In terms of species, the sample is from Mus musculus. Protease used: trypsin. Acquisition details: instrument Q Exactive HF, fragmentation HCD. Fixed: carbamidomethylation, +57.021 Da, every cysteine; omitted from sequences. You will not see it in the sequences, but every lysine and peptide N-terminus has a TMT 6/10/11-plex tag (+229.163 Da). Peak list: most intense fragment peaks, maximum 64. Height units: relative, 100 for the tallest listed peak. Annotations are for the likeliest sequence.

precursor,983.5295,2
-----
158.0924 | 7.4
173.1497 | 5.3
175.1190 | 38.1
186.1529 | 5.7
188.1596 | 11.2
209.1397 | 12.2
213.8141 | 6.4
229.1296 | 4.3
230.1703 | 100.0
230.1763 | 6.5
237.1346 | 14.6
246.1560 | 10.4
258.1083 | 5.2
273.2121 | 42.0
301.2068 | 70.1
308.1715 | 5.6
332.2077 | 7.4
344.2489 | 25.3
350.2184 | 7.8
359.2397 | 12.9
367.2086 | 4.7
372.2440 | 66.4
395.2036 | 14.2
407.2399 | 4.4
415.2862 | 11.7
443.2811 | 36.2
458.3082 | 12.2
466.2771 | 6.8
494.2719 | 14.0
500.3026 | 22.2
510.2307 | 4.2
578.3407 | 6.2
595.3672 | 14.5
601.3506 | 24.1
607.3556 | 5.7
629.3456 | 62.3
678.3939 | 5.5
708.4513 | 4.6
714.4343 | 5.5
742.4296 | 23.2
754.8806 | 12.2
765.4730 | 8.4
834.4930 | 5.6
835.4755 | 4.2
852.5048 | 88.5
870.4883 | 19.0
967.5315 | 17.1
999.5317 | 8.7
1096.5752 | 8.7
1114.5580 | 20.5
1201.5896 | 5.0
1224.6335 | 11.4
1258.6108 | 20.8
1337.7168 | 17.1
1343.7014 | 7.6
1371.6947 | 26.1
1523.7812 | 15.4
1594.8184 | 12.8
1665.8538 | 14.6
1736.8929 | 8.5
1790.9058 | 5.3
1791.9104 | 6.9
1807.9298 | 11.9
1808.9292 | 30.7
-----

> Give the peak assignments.
175.1190,y1
246.1560,y2
359.2397,y3
458.3082,y4
595.3672,y5
708.4513,y6
765.4730,y7
852.5048,y8
967.5315,y9
1096.5752,y10
1224.6335,y11
1337.7168,y12
1523.7812,y14
1594.8184,y15
1665.8538,y16
301.2068,b1
372.2440,b2
443.2811,b3
500.3026,b4
629.3456,b5
742.4296,b6
870.4883,b7
999.5317,b8
1114.5580,b9
1201.5896,b10
1258.6108,b11
1371.6947,b12
754.8806,b13²⁺
158.0924,y1-NH3
229.1296,y2-NH3
578.3407,y5-NH3
834.4930,y8-H2O
835.4755,y8-NH3
273.2121,a1
344.2489,a2
415.2862,a3
601.3506,a5
714.4343,a6
1343.7014,a12
209.1397,internal HV-CO
237.1346,internal HV
258.1083,internal QE
308.1715,internal GLH
350.2184,internal LHV
395.2036,internal SGLH
407.2399,internal GLHV
230.1703,cleaved tag

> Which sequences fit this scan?
AAAGELQEDSGLHVLAR - 0.99